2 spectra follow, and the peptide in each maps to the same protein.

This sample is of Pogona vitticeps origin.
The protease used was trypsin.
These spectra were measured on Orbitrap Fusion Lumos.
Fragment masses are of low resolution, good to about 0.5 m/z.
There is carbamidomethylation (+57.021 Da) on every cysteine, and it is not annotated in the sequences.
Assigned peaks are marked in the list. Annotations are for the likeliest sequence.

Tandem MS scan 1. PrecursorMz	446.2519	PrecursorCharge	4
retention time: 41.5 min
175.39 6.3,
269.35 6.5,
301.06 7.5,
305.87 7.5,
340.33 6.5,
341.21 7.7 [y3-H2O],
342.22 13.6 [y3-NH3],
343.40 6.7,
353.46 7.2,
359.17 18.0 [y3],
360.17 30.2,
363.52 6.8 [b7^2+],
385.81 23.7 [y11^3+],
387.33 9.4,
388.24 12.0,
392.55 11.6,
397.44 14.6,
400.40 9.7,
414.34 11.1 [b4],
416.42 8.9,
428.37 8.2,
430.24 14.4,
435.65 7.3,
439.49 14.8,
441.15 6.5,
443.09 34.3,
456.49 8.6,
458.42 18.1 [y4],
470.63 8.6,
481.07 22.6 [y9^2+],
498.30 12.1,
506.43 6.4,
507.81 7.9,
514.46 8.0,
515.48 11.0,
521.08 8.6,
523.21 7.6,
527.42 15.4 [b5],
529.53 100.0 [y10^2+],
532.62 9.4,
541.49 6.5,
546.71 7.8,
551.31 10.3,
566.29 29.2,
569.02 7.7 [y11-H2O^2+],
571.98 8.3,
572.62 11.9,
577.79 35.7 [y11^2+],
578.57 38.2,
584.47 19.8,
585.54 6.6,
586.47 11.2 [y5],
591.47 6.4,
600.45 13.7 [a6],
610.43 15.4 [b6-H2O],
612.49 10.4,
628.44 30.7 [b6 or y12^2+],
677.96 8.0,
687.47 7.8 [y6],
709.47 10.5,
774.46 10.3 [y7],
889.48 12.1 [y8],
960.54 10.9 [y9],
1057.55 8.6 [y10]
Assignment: SGIRLTPPADSTKVSPR (confidence 0.99)

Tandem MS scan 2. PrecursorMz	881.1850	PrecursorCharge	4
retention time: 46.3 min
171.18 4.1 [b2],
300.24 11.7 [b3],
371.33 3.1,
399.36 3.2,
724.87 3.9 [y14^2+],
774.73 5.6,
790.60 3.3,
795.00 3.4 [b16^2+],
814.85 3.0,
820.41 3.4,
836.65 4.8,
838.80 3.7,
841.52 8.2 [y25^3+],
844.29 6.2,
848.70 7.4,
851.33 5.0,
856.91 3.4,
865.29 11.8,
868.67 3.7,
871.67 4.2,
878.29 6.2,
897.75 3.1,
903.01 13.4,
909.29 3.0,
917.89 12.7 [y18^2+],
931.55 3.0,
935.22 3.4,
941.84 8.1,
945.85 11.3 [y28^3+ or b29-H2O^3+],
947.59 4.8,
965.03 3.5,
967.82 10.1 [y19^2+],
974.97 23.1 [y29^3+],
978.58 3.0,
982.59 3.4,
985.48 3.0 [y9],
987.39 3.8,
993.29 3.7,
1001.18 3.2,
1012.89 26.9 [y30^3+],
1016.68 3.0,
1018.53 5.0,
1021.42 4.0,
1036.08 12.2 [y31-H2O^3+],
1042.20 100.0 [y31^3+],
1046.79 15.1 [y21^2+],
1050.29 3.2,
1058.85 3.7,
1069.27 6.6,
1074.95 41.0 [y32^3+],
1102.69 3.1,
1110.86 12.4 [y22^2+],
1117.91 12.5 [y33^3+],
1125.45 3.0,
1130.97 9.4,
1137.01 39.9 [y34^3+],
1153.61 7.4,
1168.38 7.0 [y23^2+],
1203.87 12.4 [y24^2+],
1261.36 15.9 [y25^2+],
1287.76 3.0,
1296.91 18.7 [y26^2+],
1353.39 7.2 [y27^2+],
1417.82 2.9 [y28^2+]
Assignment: LGEVSDSELADADKASVASEVSTTSSTSKPPSGRR (confidence 0.99)

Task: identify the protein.
Centrosomal protein of 170 kDa isoform X1 (CEP170, A0A6J0TAS5).